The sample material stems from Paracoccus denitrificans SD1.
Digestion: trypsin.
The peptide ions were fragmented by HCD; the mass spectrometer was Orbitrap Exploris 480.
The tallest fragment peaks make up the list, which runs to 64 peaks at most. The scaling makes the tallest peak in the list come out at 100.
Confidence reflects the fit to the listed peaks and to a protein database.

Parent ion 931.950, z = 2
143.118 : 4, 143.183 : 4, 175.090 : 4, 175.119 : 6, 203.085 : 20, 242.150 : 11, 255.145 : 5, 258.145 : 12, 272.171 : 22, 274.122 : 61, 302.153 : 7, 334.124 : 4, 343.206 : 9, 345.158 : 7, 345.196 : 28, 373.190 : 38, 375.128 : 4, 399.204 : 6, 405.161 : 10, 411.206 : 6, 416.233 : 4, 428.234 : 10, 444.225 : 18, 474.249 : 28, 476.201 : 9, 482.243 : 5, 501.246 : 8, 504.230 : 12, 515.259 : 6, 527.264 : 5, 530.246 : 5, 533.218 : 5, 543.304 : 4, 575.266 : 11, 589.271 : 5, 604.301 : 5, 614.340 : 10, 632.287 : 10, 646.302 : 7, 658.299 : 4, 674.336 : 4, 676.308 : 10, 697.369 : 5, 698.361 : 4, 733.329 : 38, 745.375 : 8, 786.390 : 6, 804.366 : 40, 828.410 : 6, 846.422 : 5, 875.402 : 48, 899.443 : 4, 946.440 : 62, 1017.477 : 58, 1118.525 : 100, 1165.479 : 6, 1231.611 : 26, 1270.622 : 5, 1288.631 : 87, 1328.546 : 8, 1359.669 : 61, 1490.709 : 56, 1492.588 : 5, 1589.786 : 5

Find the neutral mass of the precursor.
That works out to 1861.885 Da: (m/z − 1.00728) × 2.

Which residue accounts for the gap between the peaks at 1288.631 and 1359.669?
The gap is 71.038, which matches alanine (A), residue mass 71.037.

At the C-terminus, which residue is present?
Arginine, R.

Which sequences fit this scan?
MAAVMAGLTAAAAGSDMAPR - very high, 99%

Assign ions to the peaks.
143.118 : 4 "?", 143.183 : 4 "?", 175.090 : 4 "a2", 175.119 : 6 "y1", 203.085 : 20 "b2", 242.150 : 11 "int AAV", 255.145 : 5 "y2-NH3", 258.145 : 12 "?", 272.171 : 22 "y2", 274.122 : 61 "b3", 302.153 : 7 "int AVM", 334.124 : 4 "?", 343.206 : 9 "y3", 345.158 : 7 "?", 345.196 : 28 "a4", 373.190 : 38 "b4", 375.128 : 4 "?", 399.204 : 6 "?", 405.161 : 10 "?", 411.206 : 6 "?", 416.233 : 4 "?", 428.234 : 10 "?", 444.225 : 18 "?", 474.249 : 28 "y4", 476.201 : 9 "?", 482.243 : 5 "?", 501.246 : 8 "?", 504.230 : 12 "b5", 515.259 : 6 "?", 527.264 : 5 "?", 530.246 : 5 "?", 533.218 : 5 "?", 543.304 : 4 "?", 575.266 : 11 "b6", 589.271 : 5 "y5", 604.301 : 5 "?", 614.340 : 10 "?", 632.287 : 10 "b7", 646.302 : 7 "?", 658.299 : 4 "y6-H2O", 674.336 : 4 "?", 676.308 : 10 "y6", 697.369 : 5 "?", 698.361 : 4 "?", 733.329 : 38 "y7", 745.375 : 8 "b8", 786.390 : 6 "y17-H2O++", 804.366 : 40 "y8", 828.410 : 6 "b9-H2O", 846.422 : 5 "b9", 875.402 : 48 "y9", 899.443 : 4 "b10-H2O", 946.440 : 62 "y10", 1017.477 : 58 "y11", 1118.525 : 100 "y12", 1165.479 : 6 "?", 1231.611 : 26 "y13", 1270.622 : 5 "y14-H2O", 1288.631 : 87 "y14", 1328.546 : 8 "?", 1359.669 : 61 "y15", 1490.709 : 56 "y16", 1492.588 : 5 "?", 1589.786 : 5 "y17"